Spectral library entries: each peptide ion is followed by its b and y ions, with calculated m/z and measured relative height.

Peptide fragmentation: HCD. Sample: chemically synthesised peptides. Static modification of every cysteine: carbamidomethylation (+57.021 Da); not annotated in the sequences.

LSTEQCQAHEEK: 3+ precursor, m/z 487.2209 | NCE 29
<peaks>
1158.484 -> I=14 = y9+;
1029.442 -> I=17 = y8+;
901.383 -> I=49 = y7+;
673.786 -> I=100 = y11++;
630.270 -> I=74 = y10++;
613.294 -> I=20 = y5+;
579.746 -> I=23 = y9++;
542.257 -> I=29 = y4+;
515.225 -> I=19 = y8++;
451.195 -> I=12 = y7++;
405.198 -> I=12 = y3+;
276.155 -> I=14 = y2+;
203.103 -> I=19 = y3++;
201.123 -> I=24 = b2+;
147.113 -> I=14 = y1+
</peaks>

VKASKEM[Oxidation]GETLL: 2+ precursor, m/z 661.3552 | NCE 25
<peaks>
1190.609 -> I=3 = b11+;
1094.540 -> I=49 = y10+;
1077.525 -> I=14 = b10+;
1023.503 -> I=12 = y9+;
976.477 -> I=12 = b9+;
936.471 -> I=3 = y8+;
808.376 -> I=2 = y7+;
790.413 -> I=5 = b7+;
679.333 -> I=2 = y6+;
643.377 -> I=6 = b6+;
611.821 -> I=16 = y11++;
595.808 -> I=100 = b11++;
539.266 -> I=26 = b10++;
514.335 -> I=4 = b5+;
488.742 -> I=4 = b9++;
386.240 -> I=2 = b4+;
346.234 -> I=4 = y3+;
299.208 -> I=4 = b3+;
245.186 -> I=13 = y2+;
228.171 -> I=27 = b2+;
132.102 -> I=2 = y1+
</peaks>

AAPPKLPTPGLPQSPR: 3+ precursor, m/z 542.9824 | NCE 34
<peaks>
1162.658 -> I=2 = y11+;
1049.574 -> I=14 = y10+;
952.521 -> I=1 = y9+;
930.541 -> I=3 = b10+;
851.473 -> I=20 = y8+;
776.466 -> I=3 = b8+;
754.421 -> I=11 = y7+;
742.933 -> I=21 = y14++;
697.399 -> I=4 = y6+;
694.406 -> I=3 = y13++;
584.315 -> I=100 = y5+;
578.366 -> I=5 = b6+;
487.262 -> I=12 = y4+;
426.240 -> I=14 = y8++;
359.204 -> I=9 = y3+;
349.203 -> I=2 = y6++;
292.661 -> I=45 = y5++;
272.172 -> I=3 = y2+;
175.119 -> I=2 = y1+;
143.081 -> I=7 = b2+
</peaks>